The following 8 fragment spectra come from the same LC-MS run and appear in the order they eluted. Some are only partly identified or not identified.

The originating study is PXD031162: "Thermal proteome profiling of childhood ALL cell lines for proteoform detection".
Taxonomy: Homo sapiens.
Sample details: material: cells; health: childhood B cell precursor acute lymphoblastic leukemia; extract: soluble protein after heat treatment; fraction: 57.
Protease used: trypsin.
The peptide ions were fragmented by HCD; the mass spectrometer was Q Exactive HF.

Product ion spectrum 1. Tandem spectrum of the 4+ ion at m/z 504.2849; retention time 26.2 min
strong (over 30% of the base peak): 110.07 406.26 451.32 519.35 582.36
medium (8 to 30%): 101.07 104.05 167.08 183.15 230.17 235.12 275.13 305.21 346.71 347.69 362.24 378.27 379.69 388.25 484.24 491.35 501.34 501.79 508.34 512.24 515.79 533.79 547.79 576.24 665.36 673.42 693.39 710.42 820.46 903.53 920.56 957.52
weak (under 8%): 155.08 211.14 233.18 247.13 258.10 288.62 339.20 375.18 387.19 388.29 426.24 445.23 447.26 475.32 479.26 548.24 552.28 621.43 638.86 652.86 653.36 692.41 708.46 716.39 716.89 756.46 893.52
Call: [TMTpro]-TLPGM[Oxidation]HHPIQMK[TMTpro]
Confidence: very strong, 99%
Chemical formula: C77[13C]14H150N20[15N]4O22S2
Mass error: -2.2 ppm
Order not shown by the fragments: P3-G4, P8-I9
Labelled peaks: 101.07 (immonium Q), 104.05 (immonium M), 110.07 (immonium H), 155.08 (internal-PG), 183.15 (internal-LP-CO), 211.14 (internal-LP), 235.12 (internal-HP), 247.13 (internal-HH-CO), 275.13 (internal-HH), 305.21 (whole tag), 339.20 (internal-PIQ), 378.27 (a1), 406.26 (b1), 451.32 (y1), 479.26 (b6++), 491.35 (a2), 501.34 (b2-H2O), 519.35 (b2), 547.79 (b7++), 576.24 (internal-PGM[Oxidation]HH), 582.36 (y2), 652.86 (b9++), 653.36 (b9++ iso1), 673.42 (b4), 692.41 (y3-H2O), 693.39 (y3-NH3), 710.42 (y3), 716.89 (b10++), 756.46 (b5-CH4SO), 820.46 (b5), 893.52 (b6-CH4SO), 903.53 (y5-NH3), 920.56 (y5), 957.52 (b6)

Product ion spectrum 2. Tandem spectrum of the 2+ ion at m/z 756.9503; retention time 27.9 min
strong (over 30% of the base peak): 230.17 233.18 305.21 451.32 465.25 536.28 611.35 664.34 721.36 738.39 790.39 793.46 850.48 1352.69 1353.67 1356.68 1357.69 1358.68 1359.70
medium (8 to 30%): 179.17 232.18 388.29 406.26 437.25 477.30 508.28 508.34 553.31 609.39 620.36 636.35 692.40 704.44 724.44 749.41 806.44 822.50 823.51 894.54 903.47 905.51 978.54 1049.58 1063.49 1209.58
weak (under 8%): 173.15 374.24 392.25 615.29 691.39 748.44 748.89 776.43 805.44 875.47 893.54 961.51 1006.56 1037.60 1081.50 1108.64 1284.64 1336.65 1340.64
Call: [TMTpro]-TAE[Methyl]AGGVTGK[TMTpro]
Confidence: weak, 40%
Close rivals: something else - weak, 60%
Labelled peaks: 305.21 (whole tag), 374.24 (y5-H2O++), 406.26 (b1), 451.32 (y1), 477.30 (b2), 508.34 (y2), 609.39 (y3), 620.36 (b3), 691.39 (b4), 748.44 (precursor-NH3++), 805.44 (b6), 822.50 (y6), 893.54 (y7)

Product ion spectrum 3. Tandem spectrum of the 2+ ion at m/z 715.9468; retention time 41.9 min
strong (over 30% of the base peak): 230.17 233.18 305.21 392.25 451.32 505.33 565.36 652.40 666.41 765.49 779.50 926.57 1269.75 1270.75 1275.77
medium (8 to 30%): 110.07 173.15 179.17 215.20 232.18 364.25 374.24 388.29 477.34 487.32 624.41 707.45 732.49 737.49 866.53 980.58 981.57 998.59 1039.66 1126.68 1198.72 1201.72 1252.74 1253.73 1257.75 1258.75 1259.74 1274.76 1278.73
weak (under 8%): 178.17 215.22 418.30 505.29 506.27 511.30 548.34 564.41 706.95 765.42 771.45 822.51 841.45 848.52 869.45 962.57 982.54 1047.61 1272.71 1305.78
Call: [TMTpro]-SIFLTNK[TMTpro]
Confidence: very strong, 99%
Chemical formula: C54[13C]14H113N11[15N]4O17
Mass error: +0.0 ppm
Order not shown by the fragments: none
Labelled peaks: 305.21 (whole tag), 364.25 (a1), 392.25 (b1), 451.32 (y1), 477.34 (a2), 487.32 (b2-H2O), 505.33 (b2), 548.34 (y2-NH3), 565.36 (y2), 624.41 (a3), 652.40 (b3), 666.41 (y3), 706.95 (precursor-H2O++), 707.45 (precursor-H2O++ iso1), 737.49 (a4), 765.49 (b4), 779.50 (y4), 848.52 (b5-H2O), 866.53 (b5), 926.57 (y5), 962.57 (b6-H2O), 980.58 (b6), 1039.66 (y6)

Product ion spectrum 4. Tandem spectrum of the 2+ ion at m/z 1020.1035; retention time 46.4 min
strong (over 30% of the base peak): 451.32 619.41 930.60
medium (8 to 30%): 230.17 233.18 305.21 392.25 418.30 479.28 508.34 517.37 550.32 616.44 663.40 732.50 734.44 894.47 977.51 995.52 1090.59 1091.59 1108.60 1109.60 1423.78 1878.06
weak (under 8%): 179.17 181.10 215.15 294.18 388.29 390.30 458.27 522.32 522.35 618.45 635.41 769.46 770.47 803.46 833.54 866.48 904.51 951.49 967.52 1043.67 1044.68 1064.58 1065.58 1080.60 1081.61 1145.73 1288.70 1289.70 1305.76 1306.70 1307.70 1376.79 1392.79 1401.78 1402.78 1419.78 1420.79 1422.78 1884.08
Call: [TMTpro]-SSALAC[Carbamidomethyl]TLPTLPAK[TMTpro] selected as M+1
Confidence: very strong, 99%
Chemical formula: C78[13C]14H158N18[15N]4O26S
Order not shown by the fragments: none
Labelled peaks: 305.21 (whole tag), 392.25 (b1), 451.32 (y1), 479.28 (b2), 522.32 (a3), 522.35 (y2), 550.32 (b3), 619.41 (y3), 635.41 (a4), 663.40 (b4), 732.50 (y4), 734.44 (b5), 833.54 (y5), 866.48 (a6), 894.47 (b6), 930.60 (y6), 967.52 (a7), 977.51 (b7-H2O), 995.52 (b7), 1043.67 (y7), 1044.68 (y7 iso1), 1080.60 (a8), 1081.61 (a8 iso1), 1090.59 (b8-H2O), 1091.59 (b8-H2O iso1), 1108.60 (b8), 1109.60 (b8 iso1), 1288.70 (b10-H2O), 1289.70 (b10-H2O iso1), 1306.70 (b10), 1307.70 (b10 iso1), 1401.78 (b11-H2O), 1402.78 (b11-H2O iso1), 1419.78 (b11), 1420.79 (b11 iso1)

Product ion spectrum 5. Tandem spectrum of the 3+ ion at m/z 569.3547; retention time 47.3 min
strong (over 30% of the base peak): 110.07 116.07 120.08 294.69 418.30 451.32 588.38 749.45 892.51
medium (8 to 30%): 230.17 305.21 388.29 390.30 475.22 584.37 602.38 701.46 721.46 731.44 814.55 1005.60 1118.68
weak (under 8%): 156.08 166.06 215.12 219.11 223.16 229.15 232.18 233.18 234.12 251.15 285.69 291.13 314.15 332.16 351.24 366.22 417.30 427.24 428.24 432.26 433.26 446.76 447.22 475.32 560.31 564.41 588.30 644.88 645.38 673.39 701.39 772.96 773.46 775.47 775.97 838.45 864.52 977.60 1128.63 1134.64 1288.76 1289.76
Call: [TMTpro]-LPSFE[Methyl]LLHK[TMTpro]
Confidence: strong, 90%
Chemical formula: C69[13C]14H134N14[15N]4O19
Mass error: -0.1 ppm
Order not shown by the fragments: P2-S3
Labelled peaks: 110.07 (immonium H), 120.08 (immonium F), 223.16 (internal-LH-CO), 251.15 (internal-LH), 291.13 (internal-FE[Methyl]), 294.69 (y2++), 305.21 (whole tag), 314.15 (internal-PSF-H2O), 332.16 (internal-PSF), 351.24 (y3++), 390.30 (a1), 418.30 (b1), 451.32 (y1), 475.22 (internal-PSFE[Methyl]), 584.37 (b3-H2O), 588.30 (internal-PSFE[Methyl]L), 588.38 (y2), 602.38 (b3), 644.88 (y8++), 645.38 (y8++ iso1), 701.39 (internal-PSFE[Methyl]LL), 701.46 (y3), 721.46 (a4), 731.44 (b4-H2O), 749.45 (b4), 814.55 (y4), 864.52 (a5), 892.51 (b5), 977.60 (a6), 1005.60 (b6), 1118.68 (b7), 1288.76 (y8), 1289.76 (y8 iso1)

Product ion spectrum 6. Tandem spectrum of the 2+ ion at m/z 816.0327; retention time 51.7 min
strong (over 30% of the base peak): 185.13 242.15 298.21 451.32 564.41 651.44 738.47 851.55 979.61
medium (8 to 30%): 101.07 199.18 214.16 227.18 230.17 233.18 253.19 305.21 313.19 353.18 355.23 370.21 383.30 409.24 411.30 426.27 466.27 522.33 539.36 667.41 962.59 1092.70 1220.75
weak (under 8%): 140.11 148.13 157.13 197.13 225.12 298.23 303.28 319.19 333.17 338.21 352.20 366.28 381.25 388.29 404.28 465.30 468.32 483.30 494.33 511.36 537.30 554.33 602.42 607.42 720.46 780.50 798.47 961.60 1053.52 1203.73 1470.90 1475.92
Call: LALIQLQISSIK[TMTpro]
Confidence: strong, 90%
Chemical formula: C69[13C]7H136N16[15N]2O20
Mass error: +9.5 ppm
Order not shown by the fragments: L1-A2
Labelled peaks: 101.07 (immonium Q), 157.13 (a2), 185.13 (b2), 199.18 (internal-LI-CO), 214.16 (internal-IQ-CO), 227.18 (internal-LI), 242.15 (internal-IQ), 298.21 (b3), 305.21 (whole tag), 355.23 (internal-LIQ), 370.21 (internal-QLQ), 383.30 (a4), 411.30 (b4), 426.27 (internal-ALIQ), 451.32 (y1), 468.32 (internal-LIQL), 483.30 (internal-IQLQ), 511.36 (a5), 522.33 (b5-NH3), 539.36 (b5), 564.41 (y2), 651.44 (y3), 720.46 (y4-H2O), 738.47 (y4), 780.50 (b7), 851.55 (y5), 961.60 (y6-H2O), 979.61 (y6), 1092.70 (y7), 1203.73 (y8-NH3), 1220.75 (y8)

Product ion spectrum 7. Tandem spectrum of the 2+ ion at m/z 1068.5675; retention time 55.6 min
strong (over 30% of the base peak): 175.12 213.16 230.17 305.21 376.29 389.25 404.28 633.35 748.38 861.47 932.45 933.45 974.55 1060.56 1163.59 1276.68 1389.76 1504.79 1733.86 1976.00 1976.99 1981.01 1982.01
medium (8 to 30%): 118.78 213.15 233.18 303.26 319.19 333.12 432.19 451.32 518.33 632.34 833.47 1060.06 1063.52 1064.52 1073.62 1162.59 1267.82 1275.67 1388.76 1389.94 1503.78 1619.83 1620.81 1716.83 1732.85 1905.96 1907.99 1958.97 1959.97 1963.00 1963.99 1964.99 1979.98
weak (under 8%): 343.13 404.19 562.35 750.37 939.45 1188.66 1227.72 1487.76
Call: [TMTpro]-VNDDIIVNW[Dioxidation]VNETLR
Confidence: strong, 85%
Close rivals: something else - very weak, 15%
Chemical formula: C87[13C]7H151N23[15N]2O31
Mass error: +1.0 ppm
Order not shown by the fragments: N8-V10, N11-E12, T13-L14
Labelled peaks: 175.12 (y1), 213.16 (internal-IV), 305.21 (whole tag), 333.12 (internal-NW[Dioxidation]), 376.29 (a1), 389.25 (y3), 404.28 (b1), 432.19 (internal-VNW[Dioxidation]), 518.33 (b2), 632.34 (y5), 633.35 (b3), 748.38 (b4), 833.47 (a5), 861.47 (b5), 932.45 (y7-NH3), 933.45 (y7-NH3 iso1), 974.55 (b6), 1060.06 (precursor-NH3++), 1063.52 (y8), 1073.62 (b7), 1162.59 (y9), 1163.59 (y9 iso1), 1275.67 (y10), 1388.76 (y11), 1487.76 (b10-NH3), 1503.78 (y12), 1504.79 (b10), 1732.85 (y14)

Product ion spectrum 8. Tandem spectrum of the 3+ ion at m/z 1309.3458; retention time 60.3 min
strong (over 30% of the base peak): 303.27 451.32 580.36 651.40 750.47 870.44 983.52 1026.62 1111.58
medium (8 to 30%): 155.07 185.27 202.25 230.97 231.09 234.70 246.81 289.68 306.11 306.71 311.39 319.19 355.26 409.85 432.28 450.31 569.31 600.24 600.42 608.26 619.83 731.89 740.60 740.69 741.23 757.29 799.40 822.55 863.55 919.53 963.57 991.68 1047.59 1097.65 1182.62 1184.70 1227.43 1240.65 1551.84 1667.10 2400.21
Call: [TMTpro]-AFMEALQAGADISMIGQ[Deamidated]FGVSFYSAYLVAEK[TMTpro] selected as M+2
Confidence: weak, 40%
Close rivals: [TMTpro]-AFMEALQ[Deamidated]AGADISMIGQFGVSFYSAYLVAEK[TMTpro] selected as M+2 - very weak, 35%; [TMTpro]-AFMEALQAGADISMIGQFGVSFYSAYLVAEK[TMTpro] selected as M+3 - very weak, 15%
A deamidated peptide is hard to tell from a heavier isotope of the unmodified one.
Labelled peaks (first sequence): 432.28 (y5++), 451.32 (y1), 580.36 (y2), 651.40 (y3), 750.47 (y4), 863.55 (y5), 1026.62 (y6), 1097.65 (y7), 1184.70 (y8)